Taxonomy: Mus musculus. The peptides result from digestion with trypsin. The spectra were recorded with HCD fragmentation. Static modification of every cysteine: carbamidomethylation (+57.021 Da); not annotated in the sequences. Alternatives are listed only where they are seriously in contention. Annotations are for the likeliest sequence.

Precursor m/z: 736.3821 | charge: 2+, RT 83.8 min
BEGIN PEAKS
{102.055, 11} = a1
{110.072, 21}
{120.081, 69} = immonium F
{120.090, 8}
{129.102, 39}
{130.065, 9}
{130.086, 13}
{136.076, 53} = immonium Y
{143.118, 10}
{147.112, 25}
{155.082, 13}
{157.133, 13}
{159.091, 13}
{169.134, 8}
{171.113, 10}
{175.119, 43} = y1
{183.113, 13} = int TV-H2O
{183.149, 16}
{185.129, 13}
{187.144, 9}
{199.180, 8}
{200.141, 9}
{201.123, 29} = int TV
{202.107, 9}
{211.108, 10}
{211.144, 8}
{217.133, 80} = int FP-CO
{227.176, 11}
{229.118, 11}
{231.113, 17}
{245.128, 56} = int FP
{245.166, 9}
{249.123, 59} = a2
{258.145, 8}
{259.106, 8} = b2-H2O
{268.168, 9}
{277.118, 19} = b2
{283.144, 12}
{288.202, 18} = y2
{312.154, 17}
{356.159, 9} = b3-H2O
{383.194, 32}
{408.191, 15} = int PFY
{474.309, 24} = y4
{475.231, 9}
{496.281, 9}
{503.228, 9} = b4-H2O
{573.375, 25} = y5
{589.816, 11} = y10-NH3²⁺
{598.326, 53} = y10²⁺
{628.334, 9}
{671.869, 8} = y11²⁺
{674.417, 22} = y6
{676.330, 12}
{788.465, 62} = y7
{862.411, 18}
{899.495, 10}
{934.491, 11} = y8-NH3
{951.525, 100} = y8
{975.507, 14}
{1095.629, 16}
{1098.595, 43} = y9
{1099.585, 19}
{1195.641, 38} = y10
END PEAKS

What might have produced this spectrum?
EFPFYNTVSVLR
Confidence: 0.99
Also possible: -

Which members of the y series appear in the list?
y1, y2, y4, y5, y6, y7, y8, y9, y10 and y11.